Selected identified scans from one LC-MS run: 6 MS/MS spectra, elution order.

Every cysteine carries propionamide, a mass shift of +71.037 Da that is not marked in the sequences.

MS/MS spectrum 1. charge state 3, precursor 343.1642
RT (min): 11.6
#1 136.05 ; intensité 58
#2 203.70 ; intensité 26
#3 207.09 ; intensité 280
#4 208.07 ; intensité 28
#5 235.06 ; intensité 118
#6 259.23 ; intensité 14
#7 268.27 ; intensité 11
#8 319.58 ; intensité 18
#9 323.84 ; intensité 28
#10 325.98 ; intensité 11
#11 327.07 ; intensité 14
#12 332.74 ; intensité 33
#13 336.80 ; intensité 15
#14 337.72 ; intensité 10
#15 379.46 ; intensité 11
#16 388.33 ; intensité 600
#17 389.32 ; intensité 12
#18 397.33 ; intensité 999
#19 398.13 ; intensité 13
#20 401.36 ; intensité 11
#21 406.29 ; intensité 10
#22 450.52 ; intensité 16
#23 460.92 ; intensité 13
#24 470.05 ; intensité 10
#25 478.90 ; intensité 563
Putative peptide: AYEEEMKK (99%)
Calculated mass: 1026.4692 Da; Cleavages seen: 4 of 7; Residues whose order the peaks leave open: M6-K8
Fragment ions: imm Y 136.05 | y3++ 203.70 | a2+ 207.09 | b2+ 235.06 | y5-H2O++ 323.84 | y5++ 332.74 | y3-H2O+ or y6-H2O++ 388.33 | y6++ 397.33 | y7++ 478.90

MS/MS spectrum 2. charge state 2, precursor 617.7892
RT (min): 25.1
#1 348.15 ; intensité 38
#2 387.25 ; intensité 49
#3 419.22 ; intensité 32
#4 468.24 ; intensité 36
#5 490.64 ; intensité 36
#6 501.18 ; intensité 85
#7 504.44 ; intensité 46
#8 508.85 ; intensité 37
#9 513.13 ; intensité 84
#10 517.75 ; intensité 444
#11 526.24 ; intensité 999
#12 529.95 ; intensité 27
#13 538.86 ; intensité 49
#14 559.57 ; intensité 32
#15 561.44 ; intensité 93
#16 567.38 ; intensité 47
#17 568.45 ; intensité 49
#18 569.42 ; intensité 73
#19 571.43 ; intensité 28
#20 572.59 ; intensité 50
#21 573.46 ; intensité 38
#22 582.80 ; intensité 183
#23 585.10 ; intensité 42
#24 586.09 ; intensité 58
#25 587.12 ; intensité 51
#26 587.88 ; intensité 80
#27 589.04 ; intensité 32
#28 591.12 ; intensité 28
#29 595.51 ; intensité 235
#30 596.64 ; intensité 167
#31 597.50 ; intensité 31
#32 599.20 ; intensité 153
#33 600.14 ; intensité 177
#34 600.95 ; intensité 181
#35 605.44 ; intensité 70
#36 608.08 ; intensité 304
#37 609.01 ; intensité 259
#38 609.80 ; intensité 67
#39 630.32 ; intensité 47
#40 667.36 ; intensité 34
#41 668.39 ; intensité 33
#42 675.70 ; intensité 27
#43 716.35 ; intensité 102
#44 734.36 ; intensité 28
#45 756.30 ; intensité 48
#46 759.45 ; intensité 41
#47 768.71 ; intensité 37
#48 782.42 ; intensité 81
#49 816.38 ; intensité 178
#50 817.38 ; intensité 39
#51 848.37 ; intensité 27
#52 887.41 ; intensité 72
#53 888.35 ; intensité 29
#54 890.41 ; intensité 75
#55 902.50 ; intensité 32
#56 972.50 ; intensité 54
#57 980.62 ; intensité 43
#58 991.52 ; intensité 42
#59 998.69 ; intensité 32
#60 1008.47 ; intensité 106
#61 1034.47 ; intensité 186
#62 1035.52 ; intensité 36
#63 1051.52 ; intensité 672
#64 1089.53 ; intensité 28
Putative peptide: TVFAGEENPDR (99%)
Calculated mass: 1233.5626 Da; Cleavages seen: 7 of 10; Residues whose order the peaks leave open: T1-V2, P9-R11
Fragment ions: b3+ 348.15 | y3+ 387.25 | b4+ 419.22 | y4+ 501.18 | y9++ 517.75 | b6+ 605.44 | y5+ 630.32 | b7-H2O+ 716.35 | b7+ 734.36 | y6+ 759.45 | y7+ 816.38 | y7+ 13C 817.38 | b8+ 848.37 | y8+ 887.41 | y8+ 13C 888.35 | y9+ 1034.47 | y9+ 13C 1035.52

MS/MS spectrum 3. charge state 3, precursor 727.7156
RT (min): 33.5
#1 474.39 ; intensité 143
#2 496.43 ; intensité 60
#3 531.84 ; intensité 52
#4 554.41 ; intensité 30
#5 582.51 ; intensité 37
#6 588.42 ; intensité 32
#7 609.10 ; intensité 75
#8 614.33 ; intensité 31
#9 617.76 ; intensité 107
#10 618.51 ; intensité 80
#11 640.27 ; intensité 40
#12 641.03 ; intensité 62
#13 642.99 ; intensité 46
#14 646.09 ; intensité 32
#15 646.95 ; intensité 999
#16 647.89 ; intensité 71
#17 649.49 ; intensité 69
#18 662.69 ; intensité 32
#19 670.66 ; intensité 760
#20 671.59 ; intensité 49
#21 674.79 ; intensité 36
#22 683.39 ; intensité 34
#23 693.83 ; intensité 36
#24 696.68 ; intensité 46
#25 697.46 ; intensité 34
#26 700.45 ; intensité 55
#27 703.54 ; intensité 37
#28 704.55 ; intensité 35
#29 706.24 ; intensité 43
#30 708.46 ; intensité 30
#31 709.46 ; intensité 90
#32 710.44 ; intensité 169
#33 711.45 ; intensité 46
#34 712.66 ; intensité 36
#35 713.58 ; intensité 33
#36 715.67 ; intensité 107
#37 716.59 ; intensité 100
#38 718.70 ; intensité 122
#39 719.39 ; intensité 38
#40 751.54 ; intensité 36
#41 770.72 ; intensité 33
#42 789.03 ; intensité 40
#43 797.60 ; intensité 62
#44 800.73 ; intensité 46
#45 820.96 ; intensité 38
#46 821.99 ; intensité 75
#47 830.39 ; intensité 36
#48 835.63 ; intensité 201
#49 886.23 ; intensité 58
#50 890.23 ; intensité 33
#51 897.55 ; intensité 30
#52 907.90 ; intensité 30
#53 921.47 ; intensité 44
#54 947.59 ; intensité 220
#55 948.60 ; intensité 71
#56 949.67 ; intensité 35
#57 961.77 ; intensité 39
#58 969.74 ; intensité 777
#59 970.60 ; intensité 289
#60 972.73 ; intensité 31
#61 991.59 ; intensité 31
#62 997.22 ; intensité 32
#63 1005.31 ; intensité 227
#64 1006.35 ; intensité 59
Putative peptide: TAAPAETGQHAAQPVYGTVLAK (90%)
Calculated mass: 2180.1226 Da; Cleavages seen: 5 of 21; Residues whose order the peaks leave open: T1-A2, P4-Q13, P14-V15, G17-K22
Fragment ions: y9++ 474.39 | y6+ 588.42 | b13++ 617.76 | y19+++ 646.95 | y20+++ 670.66 | b15++ 715.67 | y7+ 751.54 | y9+ 947.59 | y9+ 13C 948.60 | y19++ 969.74 | y20++ 1005.31

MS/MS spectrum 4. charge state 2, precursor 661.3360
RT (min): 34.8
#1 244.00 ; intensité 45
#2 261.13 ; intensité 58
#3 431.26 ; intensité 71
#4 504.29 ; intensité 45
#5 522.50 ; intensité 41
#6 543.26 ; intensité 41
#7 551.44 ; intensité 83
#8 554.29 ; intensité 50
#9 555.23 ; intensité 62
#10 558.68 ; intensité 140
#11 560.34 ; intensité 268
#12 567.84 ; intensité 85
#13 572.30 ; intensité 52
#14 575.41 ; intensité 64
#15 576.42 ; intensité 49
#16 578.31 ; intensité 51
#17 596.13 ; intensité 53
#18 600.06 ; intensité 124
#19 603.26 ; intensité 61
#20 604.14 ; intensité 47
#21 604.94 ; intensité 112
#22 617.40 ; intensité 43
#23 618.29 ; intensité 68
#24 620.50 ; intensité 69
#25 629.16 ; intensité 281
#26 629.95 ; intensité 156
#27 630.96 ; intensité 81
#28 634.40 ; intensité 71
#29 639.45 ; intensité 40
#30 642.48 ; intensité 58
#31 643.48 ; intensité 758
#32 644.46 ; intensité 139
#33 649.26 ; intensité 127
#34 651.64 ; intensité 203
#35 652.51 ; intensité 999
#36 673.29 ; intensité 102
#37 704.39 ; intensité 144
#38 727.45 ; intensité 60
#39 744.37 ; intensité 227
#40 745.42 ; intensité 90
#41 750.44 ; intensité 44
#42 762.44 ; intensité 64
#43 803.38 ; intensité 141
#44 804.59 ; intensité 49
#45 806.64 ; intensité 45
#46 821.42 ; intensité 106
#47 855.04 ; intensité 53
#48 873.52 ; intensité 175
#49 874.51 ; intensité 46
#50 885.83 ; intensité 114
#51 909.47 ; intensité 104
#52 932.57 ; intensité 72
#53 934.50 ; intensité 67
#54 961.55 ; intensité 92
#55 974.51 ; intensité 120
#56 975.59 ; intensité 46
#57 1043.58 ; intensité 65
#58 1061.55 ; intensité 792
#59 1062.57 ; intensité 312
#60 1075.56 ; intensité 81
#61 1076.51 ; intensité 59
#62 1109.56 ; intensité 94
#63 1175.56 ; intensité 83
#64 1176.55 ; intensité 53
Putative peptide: LM[Oxidation]STEAIENAVK (99%)
Calculated mass: 1320.6595 Da; Cleavages seen: 9 of 11; Residues whose order the peaks leave open: E8-A10
Fragment ions: b2+ 261.13 | y5-NH3+ 543.26 | y5+ 560.34 | b5+ 578.31 | y11++ 604.94 | b6+ 649.26 | precursor-H2O++ 652.51 | y6+ 673.29 | y7-NH3+ 727.45 | y7+ or b7-H2O+ 744.37 | b7+ 762.44 | y8+ 873.52 | y8+ 13C 874.51 | y9+ 974.51 | y9+ 13C 975.59 | y10-H2O+ 1043.58 | y10+ 1061.55 | y10+ 13C 1062.57 | b10+ 1076.51 | b11+ 1175.56 | b11+ 13C 1176.55

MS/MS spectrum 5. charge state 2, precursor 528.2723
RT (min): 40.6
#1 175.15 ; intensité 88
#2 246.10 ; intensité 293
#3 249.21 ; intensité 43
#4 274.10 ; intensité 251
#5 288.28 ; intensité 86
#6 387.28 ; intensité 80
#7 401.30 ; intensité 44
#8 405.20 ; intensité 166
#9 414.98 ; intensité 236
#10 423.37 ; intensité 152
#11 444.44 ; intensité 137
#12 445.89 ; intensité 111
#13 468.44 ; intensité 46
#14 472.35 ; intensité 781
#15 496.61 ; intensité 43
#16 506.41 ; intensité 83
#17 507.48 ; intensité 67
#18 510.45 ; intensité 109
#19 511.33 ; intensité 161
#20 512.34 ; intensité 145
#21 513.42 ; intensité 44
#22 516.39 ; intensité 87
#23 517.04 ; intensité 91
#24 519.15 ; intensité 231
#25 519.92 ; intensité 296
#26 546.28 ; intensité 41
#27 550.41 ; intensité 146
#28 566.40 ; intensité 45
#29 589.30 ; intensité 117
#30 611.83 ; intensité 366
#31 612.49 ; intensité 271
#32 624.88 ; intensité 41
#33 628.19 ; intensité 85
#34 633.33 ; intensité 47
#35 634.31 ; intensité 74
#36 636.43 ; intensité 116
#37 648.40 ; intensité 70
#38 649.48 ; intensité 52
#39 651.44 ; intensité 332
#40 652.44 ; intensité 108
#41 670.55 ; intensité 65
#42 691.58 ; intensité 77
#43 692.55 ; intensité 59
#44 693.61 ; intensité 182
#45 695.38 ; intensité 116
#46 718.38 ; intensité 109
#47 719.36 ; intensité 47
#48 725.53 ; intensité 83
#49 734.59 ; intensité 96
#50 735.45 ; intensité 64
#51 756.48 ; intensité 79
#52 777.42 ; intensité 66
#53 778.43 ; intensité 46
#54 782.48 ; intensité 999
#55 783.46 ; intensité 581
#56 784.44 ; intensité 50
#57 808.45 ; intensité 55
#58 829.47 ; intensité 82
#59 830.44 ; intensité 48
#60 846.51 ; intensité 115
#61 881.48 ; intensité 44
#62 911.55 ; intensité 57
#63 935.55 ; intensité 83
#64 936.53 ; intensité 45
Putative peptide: CVMTYVLR (99%)
Calculated mass: 1054.5304 Da; Cleavages seen: 6 of 7; Residues whose order the peaks leave open: C1-V2
Fragment ions: y1+ 175.15 | a2+ 246.10 | b2+ 274.10 | y2+ 288.28 | y3+ 387.28 | b3+ 405.20 | y4+ 550.41 | y5-H2O+ 633.33 | y5-NH3+ 634.31 | y5+ 651.44 | y5+ 13C 652.44 | y6+ 782.48 | y6+ 13C 783.46

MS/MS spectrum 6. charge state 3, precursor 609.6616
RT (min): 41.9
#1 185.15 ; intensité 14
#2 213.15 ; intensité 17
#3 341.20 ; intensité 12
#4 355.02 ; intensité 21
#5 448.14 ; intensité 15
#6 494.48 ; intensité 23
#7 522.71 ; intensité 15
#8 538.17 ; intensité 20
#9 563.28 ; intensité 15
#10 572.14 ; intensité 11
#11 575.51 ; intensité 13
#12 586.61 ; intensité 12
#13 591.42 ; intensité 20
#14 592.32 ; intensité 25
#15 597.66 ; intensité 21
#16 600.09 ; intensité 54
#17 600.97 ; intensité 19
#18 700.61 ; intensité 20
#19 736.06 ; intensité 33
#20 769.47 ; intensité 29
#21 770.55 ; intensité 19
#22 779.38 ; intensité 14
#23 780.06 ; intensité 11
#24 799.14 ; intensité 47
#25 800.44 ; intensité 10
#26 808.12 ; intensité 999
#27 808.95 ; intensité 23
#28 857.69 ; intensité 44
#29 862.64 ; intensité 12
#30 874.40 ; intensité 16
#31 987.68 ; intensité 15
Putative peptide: LVGSADGVIVLENNDRR (90%)
Calculated mass: 1825.9646 Da; Cleavages seen: 5 of 16; Residues whose order the peaks leave open: G3-S4, D6-G7, V8-R17
Fragment ions: b7+ 600.09 | b7+ 13C 600.97 | y12++ 700.61 | y13++ 736.06 | y15-H2O++ 799.14 | y15++ 808.12 | y16++ 857.69

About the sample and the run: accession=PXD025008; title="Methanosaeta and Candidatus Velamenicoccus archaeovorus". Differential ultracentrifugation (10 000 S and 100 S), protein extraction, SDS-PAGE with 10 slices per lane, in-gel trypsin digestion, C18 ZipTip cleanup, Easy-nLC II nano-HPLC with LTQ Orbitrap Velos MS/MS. Recorded for this sample: run type: fraction series; organism: Methanosaeta and Candidatus Velamenicoccus archaeovorus (enrichment culture); material: cells; medium: methanogenic medium with limonene as carbon source; fraction: gel slice 10. Digestion of the proteins employed trypsin. MS/MS on LTQ Orbitrap Velos, fragmentation by CID. Expect fragment mass errors of up to 0.5 m/z.